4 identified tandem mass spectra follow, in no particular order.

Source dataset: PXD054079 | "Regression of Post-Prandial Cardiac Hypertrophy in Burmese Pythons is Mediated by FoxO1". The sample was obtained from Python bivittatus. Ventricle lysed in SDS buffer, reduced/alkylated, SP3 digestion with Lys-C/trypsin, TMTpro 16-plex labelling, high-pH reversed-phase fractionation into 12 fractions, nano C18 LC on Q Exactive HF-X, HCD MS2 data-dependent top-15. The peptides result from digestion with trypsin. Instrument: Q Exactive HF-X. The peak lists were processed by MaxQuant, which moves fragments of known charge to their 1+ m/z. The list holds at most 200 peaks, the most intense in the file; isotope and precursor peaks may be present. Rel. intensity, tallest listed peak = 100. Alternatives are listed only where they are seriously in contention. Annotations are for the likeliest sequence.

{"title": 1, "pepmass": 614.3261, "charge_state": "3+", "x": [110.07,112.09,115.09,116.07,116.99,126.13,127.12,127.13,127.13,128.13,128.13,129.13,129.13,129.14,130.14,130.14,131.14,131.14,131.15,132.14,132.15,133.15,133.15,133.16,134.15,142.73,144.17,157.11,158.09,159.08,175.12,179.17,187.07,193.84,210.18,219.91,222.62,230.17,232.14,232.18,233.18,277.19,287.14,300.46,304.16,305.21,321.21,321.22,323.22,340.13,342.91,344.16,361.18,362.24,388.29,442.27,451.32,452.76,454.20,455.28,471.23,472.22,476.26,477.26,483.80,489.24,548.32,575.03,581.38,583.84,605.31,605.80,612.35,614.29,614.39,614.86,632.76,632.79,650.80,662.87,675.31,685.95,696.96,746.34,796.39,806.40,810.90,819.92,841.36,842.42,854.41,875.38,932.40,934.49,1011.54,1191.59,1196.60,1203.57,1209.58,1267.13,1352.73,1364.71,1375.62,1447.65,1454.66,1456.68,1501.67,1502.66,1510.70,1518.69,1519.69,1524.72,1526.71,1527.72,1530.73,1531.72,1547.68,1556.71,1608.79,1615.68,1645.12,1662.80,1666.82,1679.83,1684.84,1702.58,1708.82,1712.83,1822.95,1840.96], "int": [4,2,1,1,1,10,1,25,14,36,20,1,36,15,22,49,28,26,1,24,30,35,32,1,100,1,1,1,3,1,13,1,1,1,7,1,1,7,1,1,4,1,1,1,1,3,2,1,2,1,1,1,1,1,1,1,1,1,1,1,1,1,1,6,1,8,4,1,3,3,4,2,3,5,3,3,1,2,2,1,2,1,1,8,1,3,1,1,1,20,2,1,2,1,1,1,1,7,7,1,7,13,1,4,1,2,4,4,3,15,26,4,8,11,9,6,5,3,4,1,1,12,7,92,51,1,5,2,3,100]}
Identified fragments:
175.12	y1+ +R
304.16	y2+ +E
361.18	y3+ +G
489.24	y4+ +Q
675.31	y6+ +GE
746.34	y7+ +A
875.38	y8+ +E
932.40	y9+ +G
1364.71	y10+ +K[+304.2071]
362.24	b1+ +[+304.2071]-G
477.26	b2+ +D
455.28	b3++ +K[+304.2071]
483.80	b4++ +G
548.32	b5++ +E
583.84	b6++ +A
612.35	b7++ +G
1352.73	b8+ +E
157.11	y1-H2O+
158.09	y1-NH3+
287.14	y2-NH3+
344.16	y3-NH3+
471.23	y4-H2O+
472.22	y4-NH3+
1840.96	precursor+
112.09	imm R-NH3
305.21	tag ion
126.13	tag reporter
127.12	tag reporter
127.13	tag reporter
127.13	tag reporter
128.13	tag reporter
128.13	tag reporter
129.13	tag reporter
129.13	tag reporter
129.14	tag reporter
130.14	tag reporter
130.14	tag reporter
131.14	tag reporter
131.14	tag reporter
131.15	tag reporter
132.14	tag reporter
132.15	tag reporter
133.15	tag reporter
133.15	tag reporter
133.16	tag reporter
134.15	tag reporter
Match: [+304.2071]-GDK[+304.2071]GEAGEQGER
How sure: 90%
Precursor mass error: -0.4 ppm | Bond coverage: 11 of 11

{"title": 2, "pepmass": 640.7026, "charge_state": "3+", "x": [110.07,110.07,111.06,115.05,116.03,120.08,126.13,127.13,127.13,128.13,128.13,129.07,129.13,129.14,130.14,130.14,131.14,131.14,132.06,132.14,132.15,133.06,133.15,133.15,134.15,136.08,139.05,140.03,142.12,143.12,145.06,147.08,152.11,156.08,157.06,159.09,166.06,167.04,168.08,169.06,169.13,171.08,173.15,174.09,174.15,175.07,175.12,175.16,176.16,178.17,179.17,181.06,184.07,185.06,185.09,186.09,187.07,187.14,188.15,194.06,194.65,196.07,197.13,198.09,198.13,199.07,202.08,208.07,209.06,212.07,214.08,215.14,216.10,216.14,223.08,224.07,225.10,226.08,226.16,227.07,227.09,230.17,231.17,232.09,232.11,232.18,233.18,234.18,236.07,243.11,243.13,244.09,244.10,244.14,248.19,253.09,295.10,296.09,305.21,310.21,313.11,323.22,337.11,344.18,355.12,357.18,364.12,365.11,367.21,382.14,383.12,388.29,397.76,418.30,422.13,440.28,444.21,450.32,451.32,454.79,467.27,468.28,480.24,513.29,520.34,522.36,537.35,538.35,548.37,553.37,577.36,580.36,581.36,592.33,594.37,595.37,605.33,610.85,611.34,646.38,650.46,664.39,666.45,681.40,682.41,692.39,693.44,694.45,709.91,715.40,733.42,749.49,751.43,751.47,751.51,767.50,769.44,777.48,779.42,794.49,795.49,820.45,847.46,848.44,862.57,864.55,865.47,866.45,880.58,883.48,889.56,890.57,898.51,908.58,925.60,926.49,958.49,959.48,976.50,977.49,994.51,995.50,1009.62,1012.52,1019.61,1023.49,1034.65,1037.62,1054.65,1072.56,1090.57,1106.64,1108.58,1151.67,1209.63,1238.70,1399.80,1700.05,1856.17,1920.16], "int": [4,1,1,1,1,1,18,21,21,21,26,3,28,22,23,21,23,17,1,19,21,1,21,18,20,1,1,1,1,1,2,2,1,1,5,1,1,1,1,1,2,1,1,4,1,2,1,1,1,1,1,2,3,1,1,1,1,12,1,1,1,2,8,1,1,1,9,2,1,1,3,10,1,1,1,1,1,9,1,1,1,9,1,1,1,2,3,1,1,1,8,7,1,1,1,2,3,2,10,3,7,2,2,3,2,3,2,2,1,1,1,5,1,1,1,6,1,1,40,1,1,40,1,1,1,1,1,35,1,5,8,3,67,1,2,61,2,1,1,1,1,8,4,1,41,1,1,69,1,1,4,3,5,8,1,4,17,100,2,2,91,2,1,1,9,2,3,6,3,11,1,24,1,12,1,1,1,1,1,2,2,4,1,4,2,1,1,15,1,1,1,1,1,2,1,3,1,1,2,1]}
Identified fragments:
451.32	y1+ +K[+304.2071]
226.16	y1++
538.35	y2+ +S
595.37	y3+ +G
682.41	y4+ +S
769.44	y5+ +S
883.48	y6+ +N
1012.52	y7+ +E
468.28	b1+ +[+304.2071]-Y
581.36	b2+ +I
694.45	b3+ +L
795.49	b4+ +T
908.58	b5+ +I
1037.62	b6+ +E
1151.67	b7+ +N
1238.70	b8+ +S
520.34	y2-H2O+
577.36	y3-H2O+
664.39	y4-H2O+
751.43	y5-H2O+
865.47	y6-H2O+
866.45	y6-NH3+
994.51	y7-H2O+
995.50	y7-NH3+
1108.58	y8-NH3+
1209.63	y9-NH3+
777.48	b4-H2O+
890.57	b5-H2O+
1019.61	b6-H2O+
440.28	a1+
553.37	a2+
666.45	a3+
767.50	a4+
880.58	a5+
1009.62	a6+
145.06	SG internal
147.08	SS-CO internal
157.06	SS-H2O internal
174.09	NS-CO internal
175.07	SS internal
184.07	NS-H2O internal
187.14	LT-CO internal
197.13	LT-H2O internal
202.08	NS internal
214.08	SSG-H2O internal
215.14	LT internal
216.10	EN-CO internal
226.08	EN-H2O internal
232.09	SSG internal
243.13	IE internal
244.09	EN internal
344.18	TIE internal
357.18	IEN internal
444.21	IENS internal
136.08	imm Y
305.21	tag ion
126.13	tag reporter
127.13	tag reporter
127.13	tag reporter
128.13	tag reporter
128.13	tag reporter
129.13	tag reporter
129.14	tag reporter
130.14	tag reporter
130.14	tag reporter
131.14	tag reporter
131.14	tag reporter
132.14	tag reporter
132.15	tag reporter
133.15	tag reporter
133.15	tag reporter
134.15	tag reporter
188.15	LT-CO internal iso1
198.13	LT-H2O internal iso1
216.14	LT internal iso1
227.09	EN-H2O internal iso1
244.14	IE internal iso1
Match: [+304.2071]-YILTIENSSGSK[+304.2071]
How sure: 99%
Precursor mass error: -0.1 ppm | Bond coverage: 11 of 11

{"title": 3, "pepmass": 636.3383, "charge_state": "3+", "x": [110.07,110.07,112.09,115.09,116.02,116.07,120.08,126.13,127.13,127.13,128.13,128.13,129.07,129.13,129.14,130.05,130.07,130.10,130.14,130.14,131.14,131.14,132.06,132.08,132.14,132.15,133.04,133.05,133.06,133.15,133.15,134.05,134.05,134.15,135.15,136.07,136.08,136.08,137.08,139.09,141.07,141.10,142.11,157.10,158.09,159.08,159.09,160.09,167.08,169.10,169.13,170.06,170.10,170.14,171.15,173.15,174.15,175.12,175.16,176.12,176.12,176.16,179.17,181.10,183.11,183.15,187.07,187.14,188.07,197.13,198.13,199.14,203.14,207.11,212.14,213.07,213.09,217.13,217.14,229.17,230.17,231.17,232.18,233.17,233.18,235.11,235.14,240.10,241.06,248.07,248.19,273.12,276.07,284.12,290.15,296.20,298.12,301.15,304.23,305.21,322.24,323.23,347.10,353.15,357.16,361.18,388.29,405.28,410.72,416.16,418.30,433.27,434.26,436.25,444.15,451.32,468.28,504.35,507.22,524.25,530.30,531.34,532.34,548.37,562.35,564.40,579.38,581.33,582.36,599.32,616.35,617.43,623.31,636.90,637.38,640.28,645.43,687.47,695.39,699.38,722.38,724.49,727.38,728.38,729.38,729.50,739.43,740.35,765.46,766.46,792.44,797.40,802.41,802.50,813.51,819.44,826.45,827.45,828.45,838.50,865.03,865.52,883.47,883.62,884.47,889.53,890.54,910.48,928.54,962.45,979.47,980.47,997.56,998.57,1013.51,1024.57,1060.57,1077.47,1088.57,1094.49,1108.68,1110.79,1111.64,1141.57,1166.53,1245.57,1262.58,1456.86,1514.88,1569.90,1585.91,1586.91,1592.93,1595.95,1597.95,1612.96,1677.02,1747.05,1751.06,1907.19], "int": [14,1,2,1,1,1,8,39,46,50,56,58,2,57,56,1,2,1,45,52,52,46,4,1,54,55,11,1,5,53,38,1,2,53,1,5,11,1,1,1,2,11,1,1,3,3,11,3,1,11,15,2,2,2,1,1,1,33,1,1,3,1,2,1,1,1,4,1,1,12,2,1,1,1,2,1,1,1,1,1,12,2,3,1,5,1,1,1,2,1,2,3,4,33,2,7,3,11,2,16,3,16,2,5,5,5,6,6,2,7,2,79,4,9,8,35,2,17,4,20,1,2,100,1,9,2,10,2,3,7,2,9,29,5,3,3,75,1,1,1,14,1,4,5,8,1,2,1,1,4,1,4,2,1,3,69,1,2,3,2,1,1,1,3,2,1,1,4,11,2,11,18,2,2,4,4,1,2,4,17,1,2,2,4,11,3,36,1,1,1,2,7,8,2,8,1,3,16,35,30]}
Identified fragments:
175.12	y1+ +R
290.15	y2+ +D
361.18	y3+ +A
181.10	y3++
524.25	y4+ +Y
623.31	y5+ +V
722.38	y6+ +V
819.44	y7+ +P
979.47	y8+ +C[+57.0215]
1094.49	y9+ +D
1262.58	y11+ +PA
433.27	b1+ +[+304.2071]-Q
532.34	b2+ +V
645.43	b3+ +L
813.51	b5+ +PA
928.54	b6+ +D
1088.57	b7+ +C[+57.0215]
158.09	y1-NH3+
273.12	y2-NH3+
507.22	y4-NH3+
802.41	y7-NH3+
962.45	y8-NH3+
1077.47	y9-NH3+
405.28	a1+
504.35	a2+
617.43	a3+
1060.57	a7+
141.10	PA-CO internal
159.08	AD-CO internal
169.10	PA internal
169.13	PV-CO internal
171.15	VV-CO internal
187.07	AD internal
197.13	PV internal
199.14	VV internal
207.11	YA-CO internal
235.11	YA internal
248.07	DC[+57.0215]-CO internal
276.07	DC[+57.0215] internal
284.12	PAD internal
296.20	PVV internal
347.10	ADC[+57.0215] internal
357.16	C[+57.0215]PV internal
444.15	PADC[+57.0215] internal
530.30	PVVYA internal
640.28	PADC[+57.0215]PV internal
112.09	imm R-NH3
133.04	imm C(cam)
136.08	imm Y
305.21	tag ion
126.13	tag reporter
127.13	tag reporter
127.13	tag reporter
128.13	tag reporter
128.13	tag reporter
129.13	tag reporter
129.14	tag reporter
130.14	tag reporter
130.14	tag reporter
131.14	tag reporter
131.14	tag reporter
132.14	tag reporter
132.15	tag reporter
133.15	tag reporter
133.15	tag reporter
134.15	tag reporter
135.15	tag reporter
137.08	imm Y iso1
142.11	PA-CO internal iso1
170.10	PA internal iso1
170.14	PV-CO internal iso1
176.12	y1+ iso1
188.07	AD internal iso1
198.13	PV internal iso1
Match: [+304.2071]-QVLPADC[+57.0215]PVVYADR
How sure: 99%
Precursor mass error: -0.7 ppm | Bond coverage: 12 of 13

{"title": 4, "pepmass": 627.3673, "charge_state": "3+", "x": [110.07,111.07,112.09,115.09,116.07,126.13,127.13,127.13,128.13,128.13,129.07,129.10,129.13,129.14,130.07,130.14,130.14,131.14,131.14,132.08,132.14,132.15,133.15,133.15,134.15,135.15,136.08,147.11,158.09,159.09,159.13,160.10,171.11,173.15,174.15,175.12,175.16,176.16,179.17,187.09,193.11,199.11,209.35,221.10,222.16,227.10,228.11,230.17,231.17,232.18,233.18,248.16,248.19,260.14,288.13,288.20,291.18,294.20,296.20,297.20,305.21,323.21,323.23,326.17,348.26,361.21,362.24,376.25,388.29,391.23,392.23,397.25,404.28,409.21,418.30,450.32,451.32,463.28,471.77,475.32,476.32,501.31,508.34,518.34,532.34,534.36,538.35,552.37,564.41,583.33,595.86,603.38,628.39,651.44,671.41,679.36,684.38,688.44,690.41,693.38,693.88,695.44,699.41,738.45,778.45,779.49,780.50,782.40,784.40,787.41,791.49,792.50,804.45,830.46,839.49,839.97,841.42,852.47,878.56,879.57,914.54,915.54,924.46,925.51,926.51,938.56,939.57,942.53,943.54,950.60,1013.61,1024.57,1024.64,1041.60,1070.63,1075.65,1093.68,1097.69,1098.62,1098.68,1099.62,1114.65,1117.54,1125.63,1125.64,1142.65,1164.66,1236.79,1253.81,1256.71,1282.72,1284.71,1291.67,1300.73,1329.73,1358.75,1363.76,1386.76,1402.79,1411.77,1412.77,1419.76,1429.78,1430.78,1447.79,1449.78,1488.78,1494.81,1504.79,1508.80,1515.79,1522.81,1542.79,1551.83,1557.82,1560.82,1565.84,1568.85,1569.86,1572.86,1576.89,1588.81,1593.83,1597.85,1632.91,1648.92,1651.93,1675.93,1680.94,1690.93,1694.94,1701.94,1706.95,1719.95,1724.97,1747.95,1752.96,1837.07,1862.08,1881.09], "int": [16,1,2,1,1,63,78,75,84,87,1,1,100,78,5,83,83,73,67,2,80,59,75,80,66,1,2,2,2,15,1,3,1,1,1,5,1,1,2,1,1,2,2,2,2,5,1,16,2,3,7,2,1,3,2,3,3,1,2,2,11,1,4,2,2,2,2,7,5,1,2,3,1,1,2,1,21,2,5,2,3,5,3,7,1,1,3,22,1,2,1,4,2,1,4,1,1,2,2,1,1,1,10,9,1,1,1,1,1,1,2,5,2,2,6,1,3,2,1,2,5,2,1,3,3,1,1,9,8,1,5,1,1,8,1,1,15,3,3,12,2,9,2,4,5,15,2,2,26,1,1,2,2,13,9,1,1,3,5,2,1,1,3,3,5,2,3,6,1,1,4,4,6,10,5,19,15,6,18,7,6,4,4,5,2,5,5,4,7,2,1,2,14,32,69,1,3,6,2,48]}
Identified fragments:
451.32	y1+ +K[+304.2071]
552.37	y2+ +T
738.45	y3+ +W
839.49	y4+ +T
938.56	y5+ +V
1164.66	y7+ +PE
362.24	b1+ +[+304.2071]-G
518.34	b2+ +R
942.53	b6+
471.77	b6++
1041.60	b7+ +V
1142.65	b8+ +T
1429.78	b10+ +WT
534.36	y2-H2O+
361.21	y3-NH3++
501.31	b2-NH3+
699.41	b4-NH3+
925.51	b6-NH3+
1024.57	b7-NH3+
1125.63	b8-NH3+
1411.77	b10-H2O+
914.54	a6+
1013.61	a7+
1114.65	a8+
326.17	PEV internal
112.09	imm R-NH3
159.09	imm W
305.21	tag ion
126.13	tag reporter
127.13	tag reporter
127.13	tag reporter
128.13	tag reporter
128.13	tag reporter
129.13	tag reporter
129.14	tag reporter
130.14	tag reporter
130.14	tag reporter
131.14	tag reporter
131.14	tag reporter
132.14	tag reporter
132.15	tag reporter
133.15	tag reporter
133.15	tag reporter
134.15	tag reporter
135.15	tag reporter
160.10	imm W iso1
915.54	a6+ iso1
926.51	b6-NH3+ iso1
939.57	y5+ iso1
943.54	b6+ iso1
1412.77	b10-H2O+ iso1
1430.78	b10+ iso1
Match: [+304.2071]-GRPTPEVTWTK[+304.2071]
How sure: 99%
Precursor mass error: -0.6 ppm | Bond coverage: 8 of 10